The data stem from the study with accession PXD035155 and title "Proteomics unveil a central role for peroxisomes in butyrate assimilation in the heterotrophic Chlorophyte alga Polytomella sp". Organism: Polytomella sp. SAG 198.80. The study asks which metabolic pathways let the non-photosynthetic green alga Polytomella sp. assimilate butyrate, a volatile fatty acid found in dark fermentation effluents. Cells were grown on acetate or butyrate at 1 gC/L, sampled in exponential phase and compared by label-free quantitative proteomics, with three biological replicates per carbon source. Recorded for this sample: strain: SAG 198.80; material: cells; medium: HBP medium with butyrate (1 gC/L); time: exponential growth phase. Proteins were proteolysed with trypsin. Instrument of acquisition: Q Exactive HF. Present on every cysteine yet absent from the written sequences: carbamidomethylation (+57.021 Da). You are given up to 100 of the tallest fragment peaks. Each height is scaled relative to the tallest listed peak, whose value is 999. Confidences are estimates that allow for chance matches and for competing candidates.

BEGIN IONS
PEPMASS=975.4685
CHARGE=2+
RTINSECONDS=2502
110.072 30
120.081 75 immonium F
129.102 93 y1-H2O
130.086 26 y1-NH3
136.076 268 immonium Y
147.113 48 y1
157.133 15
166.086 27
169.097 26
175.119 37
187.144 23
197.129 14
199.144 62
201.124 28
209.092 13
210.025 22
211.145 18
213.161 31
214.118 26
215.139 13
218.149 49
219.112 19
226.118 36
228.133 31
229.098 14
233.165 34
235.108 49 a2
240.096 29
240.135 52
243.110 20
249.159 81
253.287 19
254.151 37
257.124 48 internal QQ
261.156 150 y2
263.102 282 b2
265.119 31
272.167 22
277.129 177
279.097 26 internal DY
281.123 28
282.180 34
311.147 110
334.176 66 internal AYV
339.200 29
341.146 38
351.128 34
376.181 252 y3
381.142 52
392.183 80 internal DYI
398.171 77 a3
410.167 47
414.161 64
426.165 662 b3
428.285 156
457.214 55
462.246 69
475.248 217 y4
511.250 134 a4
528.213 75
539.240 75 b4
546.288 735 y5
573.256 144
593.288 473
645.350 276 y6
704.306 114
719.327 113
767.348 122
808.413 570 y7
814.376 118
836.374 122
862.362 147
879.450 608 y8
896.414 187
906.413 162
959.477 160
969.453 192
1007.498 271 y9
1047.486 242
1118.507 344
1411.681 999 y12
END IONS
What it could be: {"FDYIFEQQAYVAVDNK": 0.99}
Formula: C91H128N20O28
Theoretical neutral mass: 1948.9207 Da
Precursor error: +0.9 ppm
Explained intensity: 58%
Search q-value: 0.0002
Neutral mass: 1948.922 Da
Residues the ladder does not order: F1-D2, F5-Q7